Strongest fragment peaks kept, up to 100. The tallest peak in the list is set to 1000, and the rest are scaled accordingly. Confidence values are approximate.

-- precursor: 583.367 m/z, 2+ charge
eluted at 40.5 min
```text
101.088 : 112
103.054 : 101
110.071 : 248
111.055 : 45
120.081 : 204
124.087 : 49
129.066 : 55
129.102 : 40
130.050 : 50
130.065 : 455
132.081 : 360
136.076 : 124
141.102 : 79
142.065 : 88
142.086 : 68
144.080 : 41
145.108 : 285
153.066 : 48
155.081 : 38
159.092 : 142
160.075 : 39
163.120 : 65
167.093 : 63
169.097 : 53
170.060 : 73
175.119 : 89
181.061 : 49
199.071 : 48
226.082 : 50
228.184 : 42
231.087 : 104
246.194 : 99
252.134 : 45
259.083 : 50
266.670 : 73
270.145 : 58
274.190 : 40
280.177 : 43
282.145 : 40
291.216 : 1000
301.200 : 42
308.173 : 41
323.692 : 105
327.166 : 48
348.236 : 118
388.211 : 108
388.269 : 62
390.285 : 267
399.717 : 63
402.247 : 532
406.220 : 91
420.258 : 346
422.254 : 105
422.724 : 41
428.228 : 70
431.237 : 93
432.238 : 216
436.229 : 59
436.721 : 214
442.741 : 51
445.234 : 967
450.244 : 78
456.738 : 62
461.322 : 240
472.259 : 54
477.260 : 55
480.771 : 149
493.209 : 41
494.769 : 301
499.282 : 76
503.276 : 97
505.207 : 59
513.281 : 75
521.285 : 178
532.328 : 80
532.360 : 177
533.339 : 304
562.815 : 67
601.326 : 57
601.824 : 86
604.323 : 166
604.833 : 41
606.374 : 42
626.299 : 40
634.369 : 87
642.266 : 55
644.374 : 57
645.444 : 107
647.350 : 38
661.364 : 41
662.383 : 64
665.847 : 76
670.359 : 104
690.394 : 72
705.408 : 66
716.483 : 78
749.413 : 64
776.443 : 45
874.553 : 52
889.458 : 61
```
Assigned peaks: y1+ = 291.216; y2+ = 390.285; y3+ = 461.322; y4+ = 532.360; y5+ = 645.444; y6+ = 716.483; y8+ = 874.553; b3+ = 450.244; b4+ = 521.285; b5+ = 634.369; b6+ = 705.408; b7+ = 776.443; y1-NH3+ = 274.190; b3-H2O+ = 432.238; b4-H2O+ = 503.276; a3+ = 422.254; a5+ = 606.374; imm F = 120.081; whole tag = 145.108
Sequence: (+144.10)-FGTAIAAVK(+144.10)
How sure: good
Monoisotopic mass: 1164.7110 Da
Intensity explained: 28%
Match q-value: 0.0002
From protein: Integrin alpha-1 (ITGA1, P56199)
Residues: 571-579
Species: Homo sapiens
Order taken from the database: G2-T3

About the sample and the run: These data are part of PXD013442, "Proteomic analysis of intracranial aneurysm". The specimen is from Homo sapiens. Recorded for this sample: material: brain vessel tissue; groups in itraq mix: control and three intracranial aneurysm subgroups (pooled). The peptides come from proteins digested with trypsin. The instrument in this experiment was LTQ Orbitrap; ions were fragmented by HCD.